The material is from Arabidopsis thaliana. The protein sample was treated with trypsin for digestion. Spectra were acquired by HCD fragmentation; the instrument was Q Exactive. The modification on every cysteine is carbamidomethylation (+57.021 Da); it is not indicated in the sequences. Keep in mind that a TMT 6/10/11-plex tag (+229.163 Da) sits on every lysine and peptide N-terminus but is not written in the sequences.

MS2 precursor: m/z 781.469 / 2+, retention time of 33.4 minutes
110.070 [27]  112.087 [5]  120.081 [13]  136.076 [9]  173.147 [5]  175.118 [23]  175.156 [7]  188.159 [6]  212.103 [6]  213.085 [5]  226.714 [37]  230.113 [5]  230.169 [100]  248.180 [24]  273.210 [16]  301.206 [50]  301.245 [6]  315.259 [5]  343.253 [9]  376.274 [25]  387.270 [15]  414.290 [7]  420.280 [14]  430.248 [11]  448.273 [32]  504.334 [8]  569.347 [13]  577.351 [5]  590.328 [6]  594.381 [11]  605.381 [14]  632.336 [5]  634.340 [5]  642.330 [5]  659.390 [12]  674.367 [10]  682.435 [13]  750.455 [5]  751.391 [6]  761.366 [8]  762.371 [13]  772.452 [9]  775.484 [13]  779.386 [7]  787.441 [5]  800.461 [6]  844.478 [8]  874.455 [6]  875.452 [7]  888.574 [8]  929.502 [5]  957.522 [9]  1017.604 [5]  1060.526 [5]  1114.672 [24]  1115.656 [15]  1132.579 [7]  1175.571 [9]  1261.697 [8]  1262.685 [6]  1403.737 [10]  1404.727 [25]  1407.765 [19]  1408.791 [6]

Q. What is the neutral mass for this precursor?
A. Multiplying (m/z − 1.00728) by 2 gives a neutral mass of 1560.923 Da.

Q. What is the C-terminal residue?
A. Lysine, K.

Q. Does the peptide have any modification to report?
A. The answer is no.

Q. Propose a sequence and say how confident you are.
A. AFPELGLTQK
Match probability: 99%
Competing matches: none close

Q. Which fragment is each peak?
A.
- y1, 376.274
- y2, 504.334
- y3, 605.381
- y5, 775.484
- y6, 888.574
- y7, 1017.604
- y8, 1114.672
- y9, 1261.697
- b1, 301.206
- b2, 448.273
- b4, 674.367
- b5, 787.441
- b6, 844.478
- a1, 273.210
- a2, 420.280
- parent-H2O²⁺, 772.452
- immonium F, 120.081
- tag ion, 230.169
- y9 M+1, 1262.685

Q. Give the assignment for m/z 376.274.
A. The peak at m/z 376.274 comes from y1, that is, the last residue (K), charge 1+.

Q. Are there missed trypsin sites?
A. None were missed.

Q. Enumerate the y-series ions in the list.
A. y1, y2, y3, y5, y6, y7, y8 and y9.